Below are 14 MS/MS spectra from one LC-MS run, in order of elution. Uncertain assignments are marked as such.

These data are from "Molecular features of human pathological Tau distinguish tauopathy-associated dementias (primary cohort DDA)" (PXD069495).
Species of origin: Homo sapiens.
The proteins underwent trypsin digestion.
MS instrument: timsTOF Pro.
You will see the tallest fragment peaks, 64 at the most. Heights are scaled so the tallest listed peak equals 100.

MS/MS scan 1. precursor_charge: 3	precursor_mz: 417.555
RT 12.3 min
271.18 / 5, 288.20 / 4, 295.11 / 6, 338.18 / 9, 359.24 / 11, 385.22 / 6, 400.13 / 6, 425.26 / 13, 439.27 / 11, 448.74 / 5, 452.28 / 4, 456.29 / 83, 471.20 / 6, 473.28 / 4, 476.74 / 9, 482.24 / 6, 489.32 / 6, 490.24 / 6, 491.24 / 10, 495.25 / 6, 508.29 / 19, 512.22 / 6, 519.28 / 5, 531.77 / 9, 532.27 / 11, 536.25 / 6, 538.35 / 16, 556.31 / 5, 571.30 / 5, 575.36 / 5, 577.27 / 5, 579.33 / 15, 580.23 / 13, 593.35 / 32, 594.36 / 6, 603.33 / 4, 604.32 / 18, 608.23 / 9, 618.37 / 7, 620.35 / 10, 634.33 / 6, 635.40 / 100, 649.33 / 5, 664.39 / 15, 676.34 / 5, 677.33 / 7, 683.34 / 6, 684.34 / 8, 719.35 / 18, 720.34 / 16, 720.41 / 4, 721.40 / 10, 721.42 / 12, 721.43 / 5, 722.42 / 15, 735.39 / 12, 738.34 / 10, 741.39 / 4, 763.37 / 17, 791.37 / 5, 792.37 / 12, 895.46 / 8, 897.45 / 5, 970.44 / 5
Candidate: AVQGC(+71.04)GAHPAIR
Confidence: 0.99
Ion assignments: 271.18 (a3), 288.20 (y2), 338.18 (b4-H2O), 359.24 (y3), 439.27 (y4-NH3), 456.29 (y4), 476.74 (y9^2), 532.27 (y10-NH3^2), 593.35 (y5), 664.39 (y6), 721.40 (y7), 895.46 (y8)

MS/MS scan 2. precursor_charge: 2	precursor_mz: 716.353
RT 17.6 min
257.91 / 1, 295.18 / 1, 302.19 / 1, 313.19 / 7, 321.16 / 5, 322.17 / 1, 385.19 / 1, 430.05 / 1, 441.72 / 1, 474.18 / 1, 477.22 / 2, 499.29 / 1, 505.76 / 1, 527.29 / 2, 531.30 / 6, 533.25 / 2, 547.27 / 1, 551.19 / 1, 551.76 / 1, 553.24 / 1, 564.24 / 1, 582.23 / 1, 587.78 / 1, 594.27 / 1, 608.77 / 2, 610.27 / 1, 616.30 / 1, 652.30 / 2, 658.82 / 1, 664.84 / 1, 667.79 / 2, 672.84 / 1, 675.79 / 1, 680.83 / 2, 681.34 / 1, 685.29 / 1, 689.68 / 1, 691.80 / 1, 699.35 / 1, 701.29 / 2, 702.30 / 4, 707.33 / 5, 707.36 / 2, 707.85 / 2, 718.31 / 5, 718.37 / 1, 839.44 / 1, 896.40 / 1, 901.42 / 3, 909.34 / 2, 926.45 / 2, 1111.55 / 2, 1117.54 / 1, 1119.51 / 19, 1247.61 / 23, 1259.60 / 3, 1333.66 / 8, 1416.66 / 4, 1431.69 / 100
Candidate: SPKPESTC(+71.04)PLC(+71.04)K
Confidence: 0.90
Ion assignments: 295.18 (b3-H2O), 313.19 (b3), 321.16 (y2), 385.19 (int(C(+71.04)PL)), 531.30 (y4), 547.27 (b10-H2O^2), 551.76 (y9-NH3^2), 672.84 (y11^2), 707.85 (precursor-NH3^2), 901.42 (b8), 1111.55 (b10), 1119.51 (y9), 1247.61 (y10), 1431.69 (precursor)

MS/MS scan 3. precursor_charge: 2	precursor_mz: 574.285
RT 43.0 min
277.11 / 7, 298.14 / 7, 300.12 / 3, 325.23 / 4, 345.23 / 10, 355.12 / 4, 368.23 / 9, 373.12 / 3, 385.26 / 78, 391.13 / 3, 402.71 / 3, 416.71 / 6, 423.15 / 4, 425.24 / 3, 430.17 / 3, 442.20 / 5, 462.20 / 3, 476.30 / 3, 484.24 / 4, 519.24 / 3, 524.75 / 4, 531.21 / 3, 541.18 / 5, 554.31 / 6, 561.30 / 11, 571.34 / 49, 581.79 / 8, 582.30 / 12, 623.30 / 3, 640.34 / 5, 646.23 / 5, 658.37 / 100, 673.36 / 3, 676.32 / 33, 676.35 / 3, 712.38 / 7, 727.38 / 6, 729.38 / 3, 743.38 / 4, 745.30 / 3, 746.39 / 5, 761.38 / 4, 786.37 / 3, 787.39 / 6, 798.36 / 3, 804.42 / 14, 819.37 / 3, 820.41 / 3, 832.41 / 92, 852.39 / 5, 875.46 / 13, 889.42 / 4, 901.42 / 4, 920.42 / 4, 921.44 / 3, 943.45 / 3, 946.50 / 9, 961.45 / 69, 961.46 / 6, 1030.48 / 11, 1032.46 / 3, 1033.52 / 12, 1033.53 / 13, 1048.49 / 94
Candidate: VSEC(+71.04)SWPIR
Confidence: 0.99
Ion assignments: 368.23 (y3-NH3), 373.12 (int(SEC(+71.04)-H2O)), 385.26 (y3), 391.13 (int(SEC(+71.04))), 416.71 (y6^2), 524.75 (y8^2), 554.31 (y4-NH3), 571.34 (y4), 658.37 (y5), 745.30 (b6-H2O), 832.41 (y6), 943.45 (y7-H2O), 961.45 (y7), 1030.48 (y8-H2O), 1048.49 (y8)

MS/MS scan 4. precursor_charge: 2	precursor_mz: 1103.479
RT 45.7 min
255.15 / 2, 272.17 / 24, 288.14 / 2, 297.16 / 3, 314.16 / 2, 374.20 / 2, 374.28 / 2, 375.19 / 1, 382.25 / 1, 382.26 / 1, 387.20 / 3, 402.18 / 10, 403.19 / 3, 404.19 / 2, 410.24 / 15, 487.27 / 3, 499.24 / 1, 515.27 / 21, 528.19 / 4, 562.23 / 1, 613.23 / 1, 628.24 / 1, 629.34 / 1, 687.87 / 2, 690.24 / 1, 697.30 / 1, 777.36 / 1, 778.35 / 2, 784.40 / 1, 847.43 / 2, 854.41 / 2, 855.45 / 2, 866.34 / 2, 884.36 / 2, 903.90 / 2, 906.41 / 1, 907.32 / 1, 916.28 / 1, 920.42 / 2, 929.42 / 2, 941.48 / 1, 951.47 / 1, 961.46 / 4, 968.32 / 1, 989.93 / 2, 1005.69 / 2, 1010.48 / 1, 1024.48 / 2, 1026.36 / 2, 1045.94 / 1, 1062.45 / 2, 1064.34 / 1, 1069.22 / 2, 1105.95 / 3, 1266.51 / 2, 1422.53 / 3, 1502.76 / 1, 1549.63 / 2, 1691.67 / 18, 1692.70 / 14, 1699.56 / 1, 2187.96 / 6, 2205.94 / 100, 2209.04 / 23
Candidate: VQC(+71.04)IPGNASC(+71.04)C(+71.04)DC(+71.04)GLADPR
Confidence: 0.90
Ion assignments: 272.17 (y2), 387.20 (y3), 402.18 (b3), 487.27 (a4), 515.27 (b4), 854.41 (b8), 989.93 (y17^2), 1691.67 (y15), 2205.94 (precursor)

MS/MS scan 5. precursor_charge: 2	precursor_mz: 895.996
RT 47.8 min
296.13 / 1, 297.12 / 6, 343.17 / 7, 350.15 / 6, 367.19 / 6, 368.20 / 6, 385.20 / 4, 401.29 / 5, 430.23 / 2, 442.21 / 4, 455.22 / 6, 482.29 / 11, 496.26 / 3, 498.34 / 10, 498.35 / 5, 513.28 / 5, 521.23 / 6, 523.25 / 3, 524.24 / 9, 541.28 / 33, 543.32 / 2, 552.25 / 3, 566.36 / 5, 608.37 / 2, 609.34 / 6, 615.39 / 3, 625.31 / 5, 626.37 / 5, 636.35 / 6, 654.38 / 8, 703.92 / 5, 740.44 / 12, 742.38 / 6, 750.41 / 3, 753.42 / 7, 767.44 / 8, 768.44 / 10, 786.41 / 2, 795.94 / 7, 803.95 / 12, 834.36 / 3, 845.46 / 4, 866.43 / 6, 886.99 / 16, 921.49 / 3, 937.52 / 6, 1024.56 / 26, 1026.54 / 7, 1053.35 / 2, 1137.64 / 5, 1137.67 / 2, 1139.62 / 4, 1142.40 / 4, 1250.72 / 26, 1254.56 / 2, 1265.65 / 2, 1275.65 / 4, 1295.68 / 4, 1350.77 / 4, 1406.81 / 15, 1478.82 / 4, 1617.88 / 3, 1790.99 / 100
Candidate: NAQAGVLISTNSHPILR
Confidence: 0.90
Ion assignments: 297.12 (b3-NH3), 401.29 (y3), 498.34 (y4), 513.28 (a6), 524.24 (b6-NH3), 541.28 (b6), 636.35 (b7-H2O), 703.92 (y13^2), 750.41 (b8-NH3), 767.44 (b8), 886.99 (precursor-H2O^2), 937.52 (y8), 1024.56 (y9), 1137.64 (y10), 1250.72 (y11), 1275.65 (b13-H2O), 1406.81 (y13), 1790.99 (precursor)

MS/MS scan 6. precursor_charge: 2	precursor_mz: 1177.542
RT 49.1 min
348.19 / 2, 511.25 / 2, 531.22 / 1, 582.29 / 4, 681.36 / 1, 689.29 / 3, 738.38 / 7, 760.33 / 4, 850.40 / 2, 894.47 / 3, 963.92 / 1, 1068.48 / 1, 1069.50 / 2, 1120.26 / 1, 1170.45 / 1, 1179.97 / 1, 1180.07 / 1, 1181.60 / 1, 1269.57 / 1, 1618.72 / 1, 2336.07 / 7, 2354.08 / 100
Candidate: C(+71.04)AGEVSAAANNNIC(+71.04)GVGVAYNSK
Confidence: 0.90
Ion assignments: 348.19 (y3), 511.25 (y4), 531.22 (b5), 582.29 (y5), 681.36 (y6), 689.29 (b7), 738.38 (y7), 760.33 (b8), 894.47 (y9), 1181.60 (y11), 1269.57 (b13-NH3), 2354.08 (precursor)

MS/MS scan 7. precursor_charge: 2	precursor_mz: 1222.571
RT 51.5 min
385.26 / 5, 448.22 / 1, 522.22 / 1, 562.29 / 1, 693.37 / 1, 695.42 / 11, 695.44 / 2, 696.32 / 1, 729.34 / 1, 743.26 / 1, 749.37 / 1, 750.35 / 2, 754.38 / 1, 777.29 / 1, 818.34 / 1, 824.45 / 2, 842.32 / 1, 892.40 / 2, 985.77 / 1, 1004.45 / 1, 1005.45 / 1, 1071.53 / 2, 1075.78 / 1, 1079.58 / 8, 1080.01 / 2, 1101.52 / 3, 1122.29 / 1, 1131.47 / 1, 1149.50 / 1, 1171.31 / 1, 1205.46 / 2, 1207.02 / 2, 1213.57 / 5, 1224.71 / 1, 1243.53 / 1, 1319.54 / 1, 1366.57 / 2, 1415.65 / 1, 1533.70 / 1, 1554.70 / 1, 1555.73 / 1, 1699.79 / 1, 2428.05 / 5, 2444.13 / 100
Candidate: ASETLSGTGSEEDTPASEPAAALPR
Confidence: 0.60
Ion assignments: 385.26 (y3), 695.42 (y7), 729.34 (b8-H2O), 824.45 (y8), 1079.58 (y11), 1131.47 (b12-H2O), 1149.50 (b12), 1213.57 (precursor-H2O^2), 2444.13 (precursor)

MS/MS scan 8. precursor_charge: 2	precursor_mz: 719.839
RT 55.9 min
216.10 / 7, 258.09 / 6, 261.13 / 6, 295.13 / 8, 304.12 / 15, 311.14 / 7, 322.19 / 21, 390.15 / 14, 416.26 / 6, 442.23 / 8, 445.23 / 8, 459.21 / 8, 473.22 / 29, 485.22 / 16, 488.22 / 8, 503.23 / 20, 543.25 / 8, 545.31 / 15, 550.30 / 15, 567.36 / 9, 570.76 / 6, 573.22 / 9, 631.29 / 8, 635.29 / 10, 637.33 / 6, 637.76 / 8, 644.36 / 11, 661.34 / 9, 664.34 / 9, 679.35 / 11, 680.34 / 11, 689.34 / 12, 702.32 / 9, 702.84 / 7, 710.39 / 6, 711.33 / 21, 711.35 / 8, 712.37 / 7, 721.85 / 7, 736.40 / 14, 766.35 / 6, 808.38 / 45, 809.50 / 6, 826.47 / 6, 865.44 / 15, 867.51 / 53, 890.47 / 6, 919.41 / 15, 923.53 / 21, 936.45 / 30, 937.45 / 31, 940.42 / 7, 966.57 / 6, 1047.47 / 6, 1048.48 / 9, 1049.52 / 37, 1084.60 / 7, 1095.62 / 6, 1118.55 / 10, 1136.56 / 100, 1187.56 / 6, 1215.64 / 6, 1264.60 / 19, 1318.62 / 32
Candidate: C(+71.04)QSLQEELDFR
Confidence: 0.99
Ion assignments: 216.10 (int(QS)), 322.19 (y2), 390.15 (b3), 485.22 (b4-H2O), 503.23 (b4), 550.30 (y4), 631.29 (b5), 679.35 (y5), 711.33 (precursor-NH3^2), 808.38 (y6), 919.41 (y7-NH3), 936.45 (y7), 937.45 (y7 isotope), 1049.52 (y8), 1118.55 (y9-H2O), 1136.56 (y9), 1264.60 (y10)

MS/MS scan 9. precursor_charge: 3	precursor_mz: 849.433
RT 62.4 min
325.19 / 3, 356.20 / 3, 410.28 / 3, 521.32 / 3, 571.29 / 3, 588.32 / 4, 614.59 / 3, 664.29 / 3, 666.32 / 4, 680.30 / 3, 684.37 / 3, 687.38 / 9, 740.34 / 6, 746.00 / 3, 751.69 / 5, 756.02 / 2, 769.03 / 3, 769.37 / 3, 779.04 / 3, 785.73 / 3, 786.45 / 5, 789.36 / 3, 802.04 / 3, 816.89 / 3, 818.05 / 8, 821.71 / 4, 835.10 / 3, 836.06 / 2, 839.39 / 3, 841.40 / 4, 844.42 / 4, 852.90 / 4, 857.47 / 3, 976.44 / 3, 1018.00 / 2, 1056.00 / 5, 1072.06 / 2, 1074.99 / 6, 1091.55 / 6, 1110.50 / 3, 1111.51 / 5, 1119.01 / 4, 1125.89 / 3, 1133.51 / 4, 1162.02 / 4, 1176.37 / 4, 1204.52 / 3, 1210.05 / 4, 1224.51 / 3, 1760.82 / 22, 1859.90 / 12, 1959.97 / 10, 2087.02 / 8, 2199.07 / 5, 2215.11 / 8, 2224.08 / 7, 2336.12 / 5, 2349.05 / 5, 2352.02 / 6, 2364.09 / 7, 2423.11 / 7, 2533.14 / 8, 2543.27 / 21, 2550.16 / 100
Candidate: ALFQQVVGAC(+71.04)KPC(+71.04)SDPNLSVAEK
Confidence: 0.90
Ion assignments: 325.19 (int(PNL)), 571.29 (b5-NH3), 588.32 (b5), 687.38 (b6), 786.45 (b7), 816.89 (y14^2), 857.47 (y8), 1091.55 (b20-H2O^2), 1760.82 (y16), 1859.90 (y17), 2087.02 (y19), 2215.11 (y20)

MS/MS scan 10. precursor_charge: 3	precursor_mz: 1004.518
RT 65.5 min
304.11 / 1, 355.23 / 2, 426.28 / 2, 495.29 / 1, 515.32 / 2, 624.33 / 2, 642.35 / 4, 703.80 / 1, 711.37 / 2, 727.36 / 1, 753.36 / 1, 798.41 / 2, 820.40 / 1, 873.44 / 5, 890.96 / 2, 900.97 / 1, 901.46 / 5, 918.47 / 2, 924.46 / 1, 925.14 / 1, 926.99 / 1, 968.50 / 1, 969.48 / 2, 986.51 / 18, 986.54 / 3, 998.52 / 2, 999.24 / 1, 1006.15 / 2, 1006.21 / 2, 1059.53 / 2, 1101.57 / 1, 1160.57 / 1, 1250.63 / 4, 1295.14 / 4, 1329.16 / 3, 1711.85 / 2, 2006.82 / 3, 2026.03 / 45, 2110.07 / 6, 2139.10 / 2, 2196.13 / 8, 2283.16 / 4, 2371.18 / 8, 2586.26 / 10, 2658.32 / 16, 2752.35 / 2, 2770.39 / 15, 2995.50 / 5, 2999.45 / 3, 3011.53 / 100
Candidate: IQIASESSGIPERPC(+71.04)VLTGTPESIEQAK
Confidence: 0.90
Ion assignments: 355.23 (b3), 426.28 (b4), 495.29 (b5-H2O), 624.33 (b6-H2O), 642.35 (b6), 711.37 (b7-H2O), 753.36 (int(PERPC(+71.04)V)), 798.41 (b8-H2O), 820.40 (b15^2), 873.44 (b9), 901.46 (y8), 968.50 (b10-H2O), 969.48 (b10-NH3), 986.51 (b10), 998.52 (precursor-H2O^3), 1059.53 (y10), 1160.57 (y11), 1329.16 (y25^2), 2026.03 (y18), 2139.10 (y19), 2196.13 (y20), 2283.16 (y21), 2586.26 (y24), 2752.35 (y26-H2O), 2770.39 (y26), 3011.53 (precursor)

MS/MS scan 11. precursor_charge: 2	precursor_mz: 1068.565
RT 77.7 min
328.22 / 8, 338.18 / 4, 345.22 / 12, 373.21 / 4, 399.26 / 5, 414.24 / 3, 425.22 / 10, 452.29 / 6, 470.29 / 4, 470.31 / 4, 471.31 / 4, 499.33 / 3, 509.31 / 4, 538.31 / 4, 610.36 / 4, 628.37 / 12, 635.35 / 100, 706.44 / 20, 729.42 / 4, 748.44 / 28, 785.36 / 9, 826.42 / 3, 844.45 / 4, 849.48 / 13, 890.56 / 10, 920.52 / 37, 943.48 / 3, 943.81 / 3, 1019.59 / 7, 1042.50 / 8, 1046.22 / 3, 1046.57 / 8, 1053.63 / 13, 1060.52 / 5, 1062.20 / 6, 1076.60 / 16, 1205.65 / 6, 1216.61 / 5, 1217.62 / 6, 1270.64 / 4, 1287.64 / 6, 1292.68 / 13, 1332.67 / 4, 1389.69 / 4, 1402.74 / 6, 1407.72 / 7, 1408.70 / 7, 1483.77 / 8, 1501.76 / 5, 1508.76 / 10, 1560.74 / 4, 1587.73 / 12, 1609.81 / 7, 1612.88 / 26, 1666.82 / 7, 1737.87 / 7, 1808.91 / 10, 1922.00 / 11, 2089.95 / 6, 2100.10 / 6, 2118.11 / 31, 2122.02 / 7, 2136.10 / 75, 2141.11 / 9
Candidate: TLLAAGTTDSEGVATLPLSYR
Confidence: 0.99
Ion assignments: 328.22 (b3), 338.18 (y2), 399.26 (b4), 425.22 (y3), 452.29 (b5-H2O), 470.29 (b5), 509.31 (b6-H2O), 538.31 (y4), 610.36 (b7-H2O), 628.37 (b7), 635.35 (y5), 729.42 (b8), 748.44 (y6), 826.42 (b9-H2O), 844.45 (b9), 849.48 (y7), 920.52 (y8), 1019.59 (y9), 1042.50 (b11-H2O), 1060.52 (b11), 1076.60 (y10), 1205.65 (y11), 1216.61 (b13), 1217.62 (b13 isotope), 1287.64 (b14), 1292.68 (y12), 1389.69 (y13-H2O), 1407.72 (y13), 1483.77 (b16-H2O), 1501.76 (b16), 1508.76 (y14), 1609.81 (y15), 1666.82 (y16), 1737.87 (y17), 1808.91 (y18), 1922.00 (y19)

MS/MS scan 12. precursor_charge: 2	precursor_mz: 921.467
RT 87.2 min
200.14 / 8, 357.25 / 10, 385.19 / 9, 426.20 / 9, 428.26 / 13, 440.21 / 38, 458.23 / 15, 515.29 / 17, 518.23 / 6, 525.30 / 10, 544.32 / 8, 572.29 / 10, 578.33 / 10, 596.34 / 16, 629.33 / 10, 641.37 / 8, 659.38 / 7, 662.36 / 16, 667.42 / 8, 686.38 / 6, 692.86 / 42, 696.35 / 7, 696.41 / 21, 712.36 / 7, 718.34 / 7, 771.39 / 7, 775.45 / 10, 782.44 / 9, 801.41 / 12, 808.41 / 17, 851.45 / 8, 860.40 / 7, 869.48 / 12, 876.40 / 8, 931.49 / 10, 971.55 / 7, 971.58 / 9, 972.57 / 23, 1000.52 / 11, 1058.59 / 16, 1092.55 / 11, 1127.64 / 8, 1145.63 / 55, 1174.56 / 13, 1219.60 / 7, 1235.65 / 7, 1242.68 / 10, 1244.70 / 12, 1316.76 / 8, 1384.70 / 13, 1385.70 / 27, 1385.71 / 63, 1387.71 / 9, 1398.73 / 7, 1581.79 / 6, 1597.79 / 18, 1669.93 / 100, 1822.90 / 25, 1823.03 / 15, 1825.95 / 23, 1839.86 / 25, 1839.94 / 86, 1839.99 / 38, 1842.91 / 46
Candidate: NITEPLC(+71.04)SLDINWPR
Confidence: 0.90
Ion assignments: 200.14 (a2), 440.21 (b4-H2O), 458.23 (b4), 572.29 (y4), 692.86 (y11^2), 1000.52 (y8), 1174.56 (y9), 1384.70 (b12), 1597.79 (y13-NH3)

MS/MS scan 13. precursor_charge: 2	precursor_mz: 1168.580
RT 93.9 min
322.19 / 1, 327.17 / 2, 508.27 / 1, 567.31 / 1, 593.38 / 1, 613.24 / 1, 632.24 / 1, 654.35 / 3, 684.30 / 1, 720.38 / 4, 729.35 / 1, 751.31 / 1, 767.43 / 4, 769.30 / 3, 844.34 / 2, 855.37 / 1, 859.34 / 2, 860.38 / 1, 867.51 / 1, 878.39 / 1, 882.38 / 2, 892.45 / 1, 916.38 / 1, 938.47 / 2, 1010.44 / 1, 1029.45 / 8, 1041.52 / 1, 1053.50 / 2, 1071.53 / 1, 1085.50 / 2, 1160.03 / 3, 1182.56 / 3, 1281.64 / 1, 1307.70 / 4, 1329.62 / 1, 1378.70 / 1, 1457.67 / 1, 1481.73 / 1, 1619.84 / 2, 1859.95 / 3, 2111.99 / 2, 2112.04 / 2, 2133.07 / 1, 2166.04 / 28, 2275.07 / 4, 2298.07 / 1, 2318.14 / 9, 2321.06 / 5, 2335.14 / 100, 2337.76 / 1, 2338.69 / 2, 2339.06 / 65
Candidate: AVPTGDMEDLPC(+71.04)GLVLSSIGYK
Confidence: 0.90
Ion assignments: 567.31 (y5), 654.35 (y6), 767.43 (y7), 916.38 (b9), 1029.45 (b10), 1307.70 (y12), 2166.04 (y20)

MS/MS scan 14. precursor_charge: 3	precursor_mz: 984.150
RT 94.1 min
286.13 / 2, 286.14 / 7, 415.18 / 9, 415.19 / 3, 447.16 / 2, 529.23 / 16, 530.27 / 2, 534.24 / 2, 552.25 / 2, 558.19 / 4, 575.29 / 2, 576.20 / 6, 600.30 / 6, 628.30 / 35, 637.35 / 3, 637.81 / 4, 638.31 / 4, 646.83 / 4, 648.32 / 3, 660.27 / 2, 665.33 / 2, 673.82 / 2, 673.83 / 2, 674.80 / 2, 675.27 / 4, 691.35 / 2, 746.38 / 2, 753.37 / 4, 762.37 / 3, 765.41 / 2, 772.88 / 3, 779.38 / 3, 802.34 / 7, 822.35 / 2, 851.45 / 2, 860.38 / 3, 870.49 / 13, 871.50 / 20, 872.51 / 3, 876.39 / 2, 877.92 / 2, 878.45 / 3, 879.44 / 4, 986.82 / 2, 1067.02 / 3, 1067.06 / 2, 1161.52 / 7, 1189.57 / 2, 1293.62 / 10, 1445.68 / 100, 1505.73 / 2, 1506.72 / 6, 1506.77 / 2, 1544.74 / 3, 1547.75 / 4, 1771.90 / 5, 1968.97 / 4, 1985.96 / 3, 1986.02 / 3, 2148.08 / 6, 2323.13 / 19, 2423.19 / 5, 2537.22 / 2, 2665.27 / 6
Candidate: (+42.01)-TAAENVC(+71.04)YTLINVPM(+15.99)DSEPPSEISLK
Confidence: 0.90
Ion assignments: 286.14 (b3), 415.18 (b4), 529.23 (b5), 552.25 (int(C(+71.04)YTL)), 576.20 (int(PM(+15.99)DSE)), 600.30 (a6), 628.30 (b6), 772.88 (y14^2), 802.34 (b7), 870.49 (y8), 877.92 (y16-NH3^2), 1161.52 (b10-H2O), 1445.68 (y13), 1505.73 (b13), 1544.74 (y14), 1771.90 (y16), 1968.97 (y18-NH3), 1986.02 (y18), 2323.13 (y20), 2665.27 (y23)